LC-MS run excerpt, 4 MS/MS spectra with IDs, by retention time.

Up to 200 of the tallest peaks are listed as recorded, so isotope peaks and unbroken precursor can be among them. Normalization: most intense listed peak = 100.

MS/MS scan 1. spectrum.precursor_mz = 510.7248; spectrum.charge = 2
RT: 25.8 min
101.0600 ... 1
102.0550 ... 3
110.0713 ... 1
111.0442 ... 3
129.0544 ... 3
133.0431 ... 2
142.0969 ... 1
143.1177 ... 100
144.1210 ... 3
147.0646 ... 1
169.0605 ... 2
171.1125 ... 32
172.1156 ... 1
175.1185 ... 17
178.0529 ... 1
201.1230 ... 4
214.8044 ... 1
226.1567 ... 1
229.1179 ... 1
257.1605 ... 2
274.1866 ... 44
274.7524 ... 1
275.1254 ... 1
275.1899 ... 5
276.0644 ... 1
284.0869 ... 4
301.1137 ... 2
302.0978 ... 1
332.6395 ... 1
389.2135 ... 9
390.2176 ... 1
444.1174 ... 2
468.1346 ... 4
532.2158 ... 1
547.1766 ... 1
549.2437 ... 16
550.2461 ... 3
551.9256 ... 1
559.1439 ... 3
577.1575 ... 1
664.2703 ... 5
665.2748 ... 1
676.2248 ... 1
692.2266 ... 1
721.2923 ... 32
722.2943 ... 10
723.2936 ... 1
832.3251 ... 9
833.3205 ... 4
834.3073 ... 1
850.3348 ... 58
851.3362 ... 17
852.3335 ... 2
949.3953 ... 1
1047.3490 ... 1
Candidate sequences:
1. AVEGDC[Carbamidomethyl]DVR (prob. 0.99)
Protein: Alpha-2-HS-glycoprotein (AHSG, A0A5F5Q0V8)
Peak identities: 102.0550 immonium E | 133.0431 immonium C(cam) | 143.1177 a2 | 144.1210 a2 M+1 | 171.1125 b2 | 172.1156 b2 M+1 | 175.1185 y1 | 201.1230 internal-VE-CO | 229.1179 internal-VE | 257.1605 y2-NH3 | 274.1866 y2 | 275.1254 y4++ | 275.1899 y2 M+1 | 276.0644 internal-DC[Carbamidomethyl] | 284.0869 internal-EGD-H2O | 302.0978 internal-EGD | 332.6395 y5++ | 389.2135 y3 | 390.2176 y3 M+1 | 532.2158 y4-NH3 | 549.2437 y4 | 550.2461 y4 M+1 | 664.2703 y5 | 665.2748 y5 M+1 | 721.2923 y6 | 722.2943 y6 M+1 | 723.2936 y6 M+2 | 832.3251 y7-H2O | 850.3348 y7 | 851.3362 y7 M+1 | 852.3335 y7 M+2 | 949.3953 y8

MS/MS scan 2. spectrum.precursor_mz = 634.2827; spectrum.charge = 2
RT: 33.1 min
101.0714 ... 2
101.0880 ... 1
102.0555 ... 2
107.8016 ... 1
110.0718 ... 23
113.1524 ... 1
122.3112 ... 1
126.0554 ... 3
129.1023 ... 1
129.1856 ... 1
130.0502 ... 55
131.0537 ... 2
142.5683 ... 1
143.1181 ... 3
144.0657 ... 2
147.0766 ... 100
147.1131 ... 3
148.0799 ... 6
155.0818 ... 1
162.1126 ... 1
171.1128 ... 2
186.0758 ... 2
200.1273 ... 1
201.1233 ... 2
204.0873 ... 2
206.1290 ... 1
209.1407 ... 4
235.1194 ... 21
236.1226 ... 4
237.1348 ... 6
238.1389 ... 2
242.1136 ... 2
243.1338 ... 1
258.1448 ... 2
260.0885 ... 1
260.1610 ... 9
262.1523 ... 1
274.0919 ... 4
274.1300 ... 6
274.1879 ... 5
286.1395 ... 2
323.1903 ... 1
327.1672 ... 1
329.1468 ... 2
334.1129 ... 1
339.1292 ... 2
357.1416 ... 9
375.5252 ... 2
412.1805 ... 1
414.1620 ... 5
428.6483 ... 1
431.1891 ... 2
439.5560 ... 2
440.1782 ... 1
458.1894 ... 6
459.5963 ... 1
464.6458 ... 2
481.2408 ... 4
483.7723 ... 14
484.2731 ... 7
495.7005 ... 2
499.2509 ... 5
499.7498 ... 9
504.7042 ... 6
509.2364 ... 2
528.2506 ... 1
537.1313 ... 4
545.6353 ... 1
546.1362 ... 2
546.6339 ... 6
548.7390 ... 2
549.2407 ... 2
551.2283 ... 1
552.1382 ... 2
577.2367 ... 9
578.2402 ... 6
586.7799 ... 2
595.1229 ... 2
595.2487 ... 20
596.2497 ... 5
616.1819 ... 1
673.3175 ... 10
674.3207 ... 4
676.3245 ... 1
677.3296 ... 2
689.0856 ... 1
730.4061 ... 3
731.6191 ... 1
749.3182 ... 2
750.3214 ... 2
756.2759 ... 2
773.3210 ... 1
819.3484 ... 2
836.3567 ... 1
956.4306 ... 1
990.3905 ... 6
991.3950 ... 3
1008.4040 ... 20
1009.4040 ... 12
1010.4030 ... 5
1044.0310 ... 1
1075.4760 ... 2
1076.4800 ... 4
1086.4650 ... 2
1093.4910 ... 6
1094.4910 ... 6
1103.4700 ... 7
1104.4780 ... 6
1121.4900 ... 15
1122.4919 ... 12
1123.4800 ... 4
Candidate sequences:
1. HPGSSEPGSDGLQ (prob. 0.99)
Peak identities: 101.0714 immonium Q | 102.0555 immonium E | 110.0718 immonium H | 130.0502 y1-NH3 | 131.0537 y1-NH3 M+1 | 143.1181 internal-GL-CO | 147.0766 y1 | 148.0799 y1 M+1 | 155.0818 internal-PG | 171.1128 internal-GL | 235.1194 b2 | 236.1226 b2 M+1 | 242.1136 internal-PGS | 243.1338 y2-NH3 | 260.0885 internal-GSD | 260.1610 y2 | 274.1300 b3-H2O | 286.1395 internal-DGL | 329.1468 internal-PGSS | 357.1416 internal-PGSD | 414.1620 internal-PGSDG | 458.1894 internal-PGSSE | 495.7005 b11-H2O++ | 504.7042 b11++ | 577.2367 b6-H2O | 578.2402 b6-H2O M+1 | 595.2487 b6 | 596.2497 b6 M+1 | 673.3175 y7 | 674.3207 y7 M+1 | 749.3182 b8 | 836.3567 b9 | 990.3905 b11-H2O | 991.3950 b11-H2O M+1 | 1008.4040 b11 | 1009.4040 b11 M+1 | 1010.4030 b11 M+2 | 1093.4910 a12 | 1094.4910 a12 M+1 | 1103.4700 b12-H2O | 1104.4780 b12-H2O M+1 | 1121.4900 b12 | 1122.4919 b12 M+1

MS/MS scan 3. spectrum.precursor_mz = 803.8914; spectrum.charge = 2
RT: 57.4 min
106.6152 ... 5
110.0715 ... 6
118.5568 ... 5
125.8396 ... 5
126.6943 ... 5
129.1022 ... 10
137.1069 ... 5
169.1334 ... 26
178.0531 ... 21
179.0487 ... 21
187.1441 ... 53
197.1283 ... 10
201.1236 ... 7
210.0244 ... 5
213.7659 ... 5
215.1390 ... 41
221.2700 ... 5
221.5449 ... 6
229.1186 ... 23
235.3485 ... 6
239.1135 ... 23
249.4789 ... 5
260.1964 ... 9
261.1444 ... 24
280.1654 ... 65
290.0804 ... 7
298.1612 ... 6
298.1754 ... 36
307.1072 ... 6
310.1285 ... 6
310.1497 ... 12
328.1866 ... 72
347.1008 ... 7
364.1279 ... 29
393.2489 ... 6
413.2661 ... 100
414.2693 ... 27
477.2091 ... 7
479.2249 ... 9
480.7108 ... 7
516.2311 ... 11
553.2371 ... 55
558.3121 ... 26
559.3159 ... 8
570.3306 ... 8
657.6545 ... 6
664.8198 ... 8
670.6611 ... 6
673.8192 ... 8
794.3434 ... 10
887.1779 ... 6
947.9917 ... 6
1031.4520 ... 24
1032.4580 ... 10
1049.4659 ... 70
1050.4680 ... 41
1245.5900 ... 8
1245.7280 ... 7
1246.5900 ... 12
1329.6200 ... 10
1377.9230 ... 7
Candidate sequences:
1. THAAGDPSGPSAPVTIE (prob. 0.90)
Protein: Alpha-1-B glycoprotein (A1BG, F6VJR6)
Peak identities: 110.0715 immonium H | 239.1135 b2 | 261.1444 y2 | 280.1654 internal-PVT-H2O | 298.1754 internal-PVT | 310.1497 b3 | 480.7108 b11-H2O++ | 516.2311 b12-H2O++ | 553.2371 b6 | 558.3121 y5 | 559.3159 y5 M+1 | 664.8198 b15-H2O++ | 673.8192 b15++ | 794.3434 b9 | 1031.4520 b12-H2O | 1032.4580 b12-H2O M+1 | 1049.4659 b12 | 1050.4680 b12 M+1 | 1245.5900 b14 | 1246.5900 b14 M+1

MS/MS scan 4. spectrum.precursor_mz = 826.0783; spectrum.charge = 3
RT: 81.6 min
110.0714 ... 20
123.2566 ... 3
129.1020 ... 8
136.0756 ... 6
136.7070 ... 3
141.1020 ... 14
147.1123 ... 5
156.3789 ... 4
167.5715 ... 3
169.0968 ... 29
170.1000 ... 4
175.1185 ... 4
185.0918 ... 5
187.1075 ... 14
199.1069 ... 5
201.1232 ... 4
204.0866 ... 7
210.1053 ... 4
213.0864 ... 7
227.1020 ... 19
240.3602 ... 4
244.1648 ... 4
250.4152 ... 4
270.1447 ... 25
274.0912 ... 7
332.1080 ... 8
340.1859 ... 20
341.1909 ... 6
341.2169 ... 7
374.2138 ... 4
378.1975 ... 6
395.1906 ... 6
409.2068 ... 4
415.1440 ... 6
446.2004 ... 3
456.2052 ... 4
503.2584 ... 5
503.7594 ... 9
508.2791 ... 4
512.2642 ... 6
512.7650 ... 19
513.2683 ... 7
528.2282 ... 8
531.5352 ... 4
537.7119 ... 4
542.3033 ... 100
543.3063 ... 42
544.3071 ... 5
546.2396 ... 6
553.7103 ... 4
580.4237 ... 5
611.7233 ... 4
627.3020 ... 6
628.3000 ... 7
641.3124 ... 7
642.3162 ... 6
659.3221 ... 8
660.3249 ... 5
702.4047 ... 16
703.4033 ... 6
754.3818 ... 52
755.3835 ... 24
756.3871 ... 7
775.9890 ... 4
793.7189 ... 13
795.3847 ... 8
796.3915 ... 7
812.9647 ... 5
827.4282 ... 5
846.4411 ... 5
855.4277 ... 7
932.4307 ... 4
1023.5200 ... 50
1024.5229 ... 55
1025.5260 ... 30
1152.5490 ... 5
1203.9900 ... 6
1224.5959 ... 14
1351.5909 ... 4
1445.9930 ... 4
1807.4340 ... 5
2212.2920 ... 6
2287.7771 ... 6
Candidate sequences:
1. LSDETLPAPELSAEPATPDPAAGAR (prob. 0.90)
Protein: Alpha-1-B glycoprotein (A1BG, F6VJR6)
Peak identities: 175.1185 y1 | 201.1232 b2 | 270.1447 internal-PAT | 332.1080 internal-SDE | 340.1859 internal-PEL | 341.1909 internal-PEL M+1 | 374.2138 y4 | 395.1906 internal-PAPE | 503.2584 y11-H2O++ | 508.2791 internal-PAPEL | 512.2642 y11++ | 528.2282 b5-H2O | 542.3033 y6 | 543.3063 y6 M+1 | 544.3071 y6 M+2 | 546.2396 b5 | 641.3124 b6-H2O | 642.3162 b6-H2O M+1 | 659.3221 b6 | 660.3249 b6 M+1 | 754.3818 y8 | 755.3835 y8 M+1 | 756.3871 y8 M+2 | 855.4277 y9 | 1023.5200 y11 | 1024.5229 y11 M+1 | 1025.5260 y11 M+2

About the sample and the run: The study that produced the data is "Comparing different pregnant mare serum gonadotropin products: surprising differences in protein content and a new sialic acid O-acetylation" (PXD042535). Species of origin: Equus caballus. Conditions of this sample: material: pregnant mare serum gonadotropin product; product: company D. Proteolysis was carried out with trypsin. The experiment used Q Exactive as its mass spectrometer.